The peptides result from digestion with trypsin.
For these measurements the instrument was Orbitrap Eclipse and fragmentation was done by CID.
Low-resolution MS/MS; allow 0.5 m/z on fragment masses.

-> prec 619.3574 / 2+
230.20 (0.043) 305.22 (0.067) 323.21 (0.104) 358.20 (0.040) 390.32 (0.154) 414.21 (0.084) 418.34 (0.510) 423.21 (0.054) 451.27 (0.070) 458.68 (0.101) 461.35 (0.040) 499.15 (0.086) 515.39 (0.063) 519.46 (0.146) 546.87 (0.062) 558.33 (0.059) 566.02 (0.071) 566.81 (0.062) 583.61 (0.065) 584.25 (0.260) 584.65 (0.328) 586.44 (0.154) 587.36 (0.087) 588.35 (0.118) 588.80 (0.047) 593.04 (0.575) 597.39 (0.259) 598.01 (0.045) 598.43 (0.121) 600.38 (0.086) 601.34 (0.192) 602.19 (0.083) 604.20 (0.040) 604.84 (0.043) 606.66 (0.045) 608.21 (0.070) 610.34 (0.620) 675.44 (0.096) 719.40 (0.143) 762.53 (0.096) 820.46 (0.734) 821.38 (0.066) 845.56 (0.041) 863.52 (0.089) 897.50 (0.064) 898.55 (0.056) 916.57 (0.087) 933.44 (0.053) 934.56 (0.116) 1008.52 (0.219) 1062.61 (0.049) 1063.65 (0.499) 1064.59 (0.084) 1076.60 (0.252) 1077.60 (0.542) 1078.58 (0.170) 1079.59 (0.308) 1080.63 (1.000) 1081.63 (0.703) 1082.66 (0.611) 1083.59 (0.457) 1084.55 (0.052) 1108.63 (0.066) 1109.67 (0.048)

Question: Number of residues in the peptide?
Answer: 9 residues.

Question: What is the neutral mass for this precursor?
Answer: 1236.700 Da, which is the difference m/z − 1.00728 multiplied by 2.

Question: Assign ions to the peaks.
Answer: y8 (820.46); precursor-H2O++ (610.34); b1 (418.34); b8 (1063.65); a1 (390.32); b2 (519.46); y7 (719.40); b7 (934.56); b5 (762.53); b4 (675.44); b6 (863.52); b7-H2O (916.57); b3-H2O (600.38); b8 isotope (1064.59); y8 isotope (821.38); b6-H2O (845.56); y3-NH3 (358.20)

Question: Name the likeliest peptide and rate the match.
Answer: [+304.2071]-ITVGSTAER (confident, 99%)

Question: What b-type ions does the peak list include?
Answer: b1, b2, b4, b5, b6, b7 and b8.

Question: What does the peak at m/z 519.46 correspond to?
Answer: The signal at m/z 519.46 corresponds to b2, namely the first 2 residues (IT), charge 1+.